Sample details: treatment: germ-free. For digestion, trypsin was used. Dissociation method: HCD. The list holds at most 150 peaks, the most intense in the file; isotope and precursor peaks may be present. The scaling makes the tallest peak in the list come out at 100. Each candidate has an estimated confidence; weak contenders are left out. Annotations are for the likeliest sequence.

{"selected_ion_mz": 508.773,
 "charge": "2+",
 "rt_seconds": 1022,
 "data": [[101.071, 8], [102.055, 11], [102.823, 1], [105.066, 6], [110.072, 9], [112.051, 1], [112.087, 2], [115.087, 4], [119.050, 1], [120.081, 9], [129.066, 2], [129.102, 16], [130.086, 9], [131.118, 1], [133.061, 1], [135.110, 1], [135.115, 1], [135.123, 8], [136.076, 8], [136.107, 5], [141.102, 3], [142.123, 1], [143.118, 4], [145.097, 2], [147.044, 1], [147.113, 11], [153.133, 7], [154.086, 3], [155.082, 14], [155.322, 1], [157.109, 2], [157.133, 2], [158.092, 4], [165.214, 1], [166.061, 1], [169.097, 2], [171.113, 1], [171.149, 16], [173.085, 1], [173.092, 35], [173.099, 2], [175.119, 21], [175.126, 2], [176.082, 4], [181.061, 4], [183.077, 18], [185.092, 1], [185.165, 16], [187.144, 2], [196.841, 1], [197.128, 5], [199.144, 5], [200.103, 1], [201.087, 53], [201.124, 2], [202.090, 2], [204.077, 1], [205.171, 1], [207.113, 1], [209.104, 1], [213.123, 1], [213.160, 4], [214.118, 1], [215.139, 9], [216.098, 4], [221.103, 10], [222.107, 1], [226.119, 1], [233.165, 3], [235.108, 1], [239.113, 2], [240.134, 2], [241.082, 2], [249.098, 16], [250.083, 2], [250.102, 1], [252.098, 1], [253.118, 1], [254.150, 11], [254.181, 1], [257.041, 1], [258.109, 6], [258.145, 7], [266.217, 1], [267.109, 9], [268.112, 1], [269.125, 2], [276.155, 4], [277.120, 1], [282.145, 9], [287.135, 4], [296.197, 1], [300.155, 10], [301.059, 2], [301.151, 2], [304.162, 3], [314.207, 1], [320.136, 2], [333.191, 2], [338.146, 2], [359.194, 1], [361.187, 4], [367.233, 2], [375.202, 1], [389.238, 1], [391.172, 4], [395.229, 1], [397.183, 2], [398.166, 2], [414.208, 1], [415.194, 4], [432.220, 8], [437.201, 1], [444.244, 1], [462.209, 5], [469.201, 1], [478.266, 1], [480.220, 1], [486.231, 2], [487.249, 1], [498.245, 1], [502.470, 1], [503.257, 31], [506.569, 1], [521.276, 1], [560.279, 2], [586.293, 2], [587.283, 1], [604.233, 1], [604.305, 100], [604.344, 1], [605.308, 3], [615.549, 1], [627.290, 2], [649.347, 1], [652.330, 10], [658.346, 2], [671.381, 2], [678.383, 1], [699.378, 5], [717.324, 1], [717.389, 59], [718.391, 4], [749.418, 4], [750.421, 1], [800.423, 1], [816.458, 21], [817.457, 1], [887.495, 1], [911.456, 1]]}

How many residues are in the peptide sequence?
The peptide is 9 residues long.

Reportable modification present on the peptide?
No modification to report.

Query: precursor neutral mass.
1015.531 Da; that is (m/z − 1.00728) times 2.

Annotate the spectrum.
604.31 = y5; 717.39 = y6; 201.09 = b2; 173.09 = a2; 503.26 = y4; 816.46 = y7; 175.12 = y1; 183.08 = b2-H2O; 185.17 = internal VI-CO; 102.06 = a1; 300.16 = b3; 215.14 = internal IT; 282.15 = b3-H2O; 101.07 = Imm-Q; 432.22 = y3; 258.11 = internal QE; 699.38 = y6-H2O; 197.13 = internal IT-H2O; 287.14 = y2-NH3; 143.12 = internal AV-CO; 718.39 = y6 13C; 213.16 = internal VI; 415.19 = y3-NH3; 158.09 = y1-NH3; 304.16 = y2; 605.31 = y5 13C; 586.29 = y5-H2O; 486.23 = y4-NH3; 112.09 = Imm-R-NH3; 202.09 = b2 13C; 301.15 = internal TAQ; 157.11 = y1-H2O; 187.14 = internal IT-CO; 200.10 = internal AQ; 395.23 = b4-H2O; 171.11 = internal AV; 887.50 = y8; 587.28 = y5-NH3; 314.21 = internal VIT; 817.46 = y7 13C; 414.21 = y3-H2O; 296.20 = internal VIT-H2O

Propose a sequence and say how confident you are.
EAVITAQER
Match confidence: 99%

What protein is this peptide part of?
Fructose-1,6-bisphosphatase isozyme 2 (Fbp2, P70695), residues 102 to 110.

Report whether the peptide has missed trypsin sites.
The peptide contains none.

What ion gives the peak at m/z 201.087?
m/z 201.087 is due to b2, that is, the first 2 residues (EA), charge 1+.